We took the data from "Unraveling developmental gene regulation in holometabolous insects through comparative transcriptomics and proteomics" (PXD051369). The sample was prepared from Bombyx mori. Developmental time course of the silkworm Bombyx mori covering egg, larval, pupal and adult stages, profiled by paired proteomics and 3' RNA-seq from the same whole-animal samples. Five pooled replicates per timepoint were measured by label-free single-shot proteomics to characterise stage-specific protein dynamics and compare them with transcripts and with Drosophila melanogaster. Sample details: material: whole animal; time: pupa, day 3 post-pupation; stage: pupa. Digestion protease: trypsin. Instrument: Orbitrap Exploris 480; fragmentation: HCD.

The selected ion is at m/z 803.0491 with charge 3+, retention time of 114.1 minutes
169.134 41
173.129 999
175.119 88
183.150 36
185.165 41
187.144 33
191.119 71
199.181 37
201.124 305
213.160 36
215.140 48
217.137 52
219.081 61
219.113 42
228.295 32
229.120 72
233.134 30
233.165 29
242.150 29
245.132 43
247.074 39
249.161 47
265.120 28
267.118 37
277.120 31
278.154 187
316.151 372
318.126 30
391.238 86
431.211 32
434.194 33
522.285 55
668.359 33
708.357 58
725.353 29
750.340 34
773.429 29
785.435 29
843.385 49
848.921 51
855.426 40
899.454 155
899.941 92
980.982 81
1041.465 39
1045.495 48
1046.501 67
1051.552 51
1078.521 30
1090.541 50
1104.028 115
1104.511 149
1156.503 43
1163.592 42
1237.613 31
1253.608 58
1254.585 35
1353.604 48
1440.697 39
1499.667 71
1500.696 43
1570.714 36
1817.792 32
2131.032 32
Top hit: SLDMYTTC[Carbamidomethyl]LRDPVFWMIMK
Confidence: 0.99
Calculated monoisotopic mass: 2406.1244 Da
Bond coverage: 11 of 18
Measured neutral mass: 2406.125 Da
Order not fixed by the main ion series: S1-L2, T7-D11, P12-V13, M18-K19
Ion assignments:
- a2, 173.129
- b3, 316.151
- b2, 201.124
- y2, 278.154
- y14²⁺, 899.454
- y17²⁺, 1104.028
- y3, 391.238
- y15²⁺, 980.982
- int(LD), 229.120
- y16²⁺, 1046.501
- int(DM-CO), 219.081
- y5, 708.357
- y4, 522.285
- int(MI-CO), 217.137
- y8, 1051.552
- y13²⁺, 848.921
- int(MI), 245.132
- y6, 855.426
- int(DM), 247.074
- int(WMI), 431.211
- int(WM), 318.126
- int(YT), 265.120